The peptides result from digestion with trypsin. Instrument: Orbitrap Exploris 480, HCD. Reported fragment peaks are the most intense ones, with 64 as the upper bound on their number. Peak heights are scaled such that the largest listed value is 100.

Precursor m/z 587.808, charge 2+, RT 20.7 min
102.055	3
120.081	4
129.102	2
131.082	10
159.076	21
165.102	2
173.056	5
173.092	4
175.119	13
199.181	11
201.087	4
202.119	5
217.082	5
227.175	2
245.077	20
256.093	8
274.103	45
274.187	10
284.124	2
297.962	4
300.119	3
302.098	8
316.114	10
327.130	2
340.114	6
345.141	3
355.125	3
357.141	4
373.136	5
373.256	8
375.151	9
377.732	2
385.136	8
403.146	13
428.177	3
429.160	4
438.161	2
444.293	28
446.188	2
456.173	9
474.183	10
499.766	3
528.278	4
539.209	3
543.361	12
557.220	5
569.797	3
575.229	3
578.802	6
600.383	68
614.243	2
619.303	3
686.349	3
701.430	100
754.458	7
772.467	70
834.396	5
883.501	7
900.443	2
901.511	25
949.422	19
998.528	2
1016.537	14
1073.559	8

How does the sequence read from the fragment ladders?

Since the precursor at m/z 587.808 has charge 2+, its neutral mass is 1173.601 Da.

y ions: C-terminus first, starting mass water plus a proton (19.018):
y1 175.119: +156.101 = R
y2 274.187: +99.068 = V
y3 373.256: +99.069 = V
y4 444.293: +71.037 = A
y5 543.361: +99.068 = V
y6 600.383: +57.022 = G
y7 701.430: +101.047 = T
y8 772.467: +71.037 = A
y9 901.511: +129.044 = E
y10 1016.537: +115.026 = D
y11 1073.559: +57.022 = G
Mass difference, last y ion to MH+: 101.05 = T

b ladder, read from the N-terminal end, beginning with a proton (1.007):
b2 159.076: +158.069 = a gap that may be A + S, or G + T (this step gives no order)
b3 274.103: +115.027 = D
b4 403.146: +129.043 = E
b5 474.183: +71.037 = A
b6 575.229: +101.046 = T

Matched to TGDEATGVAVVR, 1173.599 Da calc.

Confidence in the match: firm
Peak labels:
102.055  E immonium
131.082  a2
159.076  b2
173.056  int GD
173.092  int AT
175.119  y1
201.087  int EA
217.082  int DE-CO
245.077  int DE
256.093  b3-H2O
274.103  b3
274.187  y2
302.098  int GDE
316.114  int DEA
373.136  int GDEA
373.256  y3
375.151  a4
377.732  y8-H2O 2+
385.136  b4-H2O
403.146  b4
444.293  y4
446.188  a5
456.173  b5-H2O
474.183  b5
499.766  y10-H2O 2+
528.278  y11-H2O 2+
543.361  y5
557.220  b6-H2O
575.229  b6
578.802  prec-H2O 2+
600.383  y6
614.243  b7-H2O
701.430  y7
754.458  y8-H2O
772.467  y8
883.501  y9-H2O
901.511  y9
998.528  y10-H2O
1016.537  y10
1073.559  y11